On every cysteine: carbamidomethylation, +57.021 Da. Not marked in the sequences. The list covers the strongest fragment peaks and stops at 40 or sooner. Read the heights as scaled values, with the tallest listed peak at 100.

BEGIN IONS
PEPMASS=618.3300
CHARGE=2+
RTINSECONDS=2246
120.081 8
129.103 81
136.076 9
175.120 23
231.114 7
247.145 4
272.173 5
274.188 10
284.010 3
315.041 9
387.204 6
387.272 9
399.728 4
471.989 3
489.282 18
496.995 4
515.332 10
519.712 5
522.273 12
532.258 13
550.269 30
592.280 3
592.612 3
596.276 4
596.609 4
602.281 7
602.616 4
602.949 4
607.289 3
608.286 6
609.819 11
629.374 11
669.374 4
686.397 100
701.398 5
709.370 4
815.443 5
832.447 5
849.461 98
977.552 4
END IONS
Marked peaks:
120.081 F immonium
136.076 Y immonium
175.120 y(1)
231.114 a(2)
274.188 y(2)
387.204 b(3)
387.272 y(3)
489.282 y(8)^2+
515.332 y(4)
522.273 b(9)-18^2+
532.258 b(4)-18
550.269 b(4)
607.289 b(5)
609.819 precursor-17^2+
629.374 y(5)
669.374 y(6)-17
686.397 y(6)
849.461 y(7)
977.552 y(8)
Sequences that fit:
  [Gln->pyro-Glu]-QFKYGNQLVR, 0.99
Formula: C57H86N16O15 | Calculated mass: 1234.6459 Da | Mass error: -0.3 ppm | Share of listed intensity explained: 69% | Organism: Homo sapiens | Measured neutral mass: 1234.645 Da

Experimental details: The sample comes from Homo sapiens. The enzyme used for digestion was trypsin. The technique used to fragment the peptides was HCD.